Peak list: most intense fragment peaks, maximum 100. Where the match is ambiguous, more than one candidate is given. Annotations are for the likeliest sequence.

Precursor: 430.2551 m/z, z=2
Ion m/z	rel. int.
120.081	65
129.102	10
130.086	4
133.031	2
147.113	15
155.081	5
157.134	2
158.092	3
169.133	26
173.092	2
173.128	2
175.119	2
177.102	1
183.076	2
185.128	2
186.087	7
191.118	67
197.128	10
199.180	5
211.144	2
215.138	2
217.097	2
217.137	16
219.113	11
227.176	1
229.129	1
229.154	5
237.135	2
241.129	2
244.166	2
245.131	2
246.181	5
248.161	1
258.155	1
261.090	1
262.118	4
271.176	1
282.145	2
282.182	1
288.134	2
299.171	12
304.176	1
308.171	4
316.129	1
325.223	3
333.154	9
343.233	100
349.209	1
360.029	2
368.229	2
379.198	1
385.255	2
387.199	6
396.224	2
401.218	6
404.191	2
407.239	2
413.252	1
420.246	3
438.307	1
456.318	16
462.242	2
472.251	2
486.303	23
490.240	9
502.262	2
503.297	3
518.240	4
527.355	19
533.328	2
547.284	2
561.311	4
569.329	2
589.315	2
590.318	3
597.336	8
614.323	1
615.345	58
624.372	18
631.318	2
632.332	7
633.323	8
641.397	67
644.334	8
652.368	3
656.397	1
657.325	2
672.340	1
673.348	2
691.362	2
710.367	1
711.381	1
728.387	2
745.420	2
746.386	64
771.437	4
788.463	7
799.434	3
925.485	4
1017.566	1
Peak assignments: 147.11 (y1 +K), 246.18 (y2 +V), 343.23 (y3 +P), 456.32 (y4 +L), 527.36 (y5 +A), 641.40 (y6 +N), 788.46 (y7 +F), 219.11 (b2 +AF), 333.15 (b3 +N), 404.19 (b4 +A), 614.32 (b6 +LP), 129.10 (y1-H2O), 130.09 (y1-NH3), 229.15 (y2-NH3), 325.22 (y3-H2O), 438.31 (y4-H2O), 624.37 (y6-NH3), 771.44 (y7-NH3), 316.13 (b3-NH3), 191.12 (a2), 157.13 (int. AL-CO), 158.09 (int. NA-CO), 169.13 (int. PV-CO), 185.13 (int. AL), 186.09 (int. NA), 197.13 (int. PV), 211.14 (int. LP), 262.12 (int. FN), 282.18 (int. ALP), 299.17 (int. NAL), 396.22 (int. NALP), 120.08 (imm F)
Rank 1: AFNALPVK
Reliability: 0.99
Mods: none; Chemical formula: C41H66N10O10; Error: -0.8 ppm; Matched intensity: 60%; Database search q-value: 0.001; Organism: Schaalia odontolytica; Measured neutral mass: 858.496 Da; Specificity: one end was not made by the enzyme; Order not shown by the fragments: none

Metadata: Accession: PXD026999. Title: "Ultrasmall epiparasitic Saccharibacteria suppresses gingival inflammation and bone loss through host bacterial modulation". Species: Schaalia odontolytica. Proteolysis was carried out with trypsin. What were the spectra measured on? Orbitrap Fusion.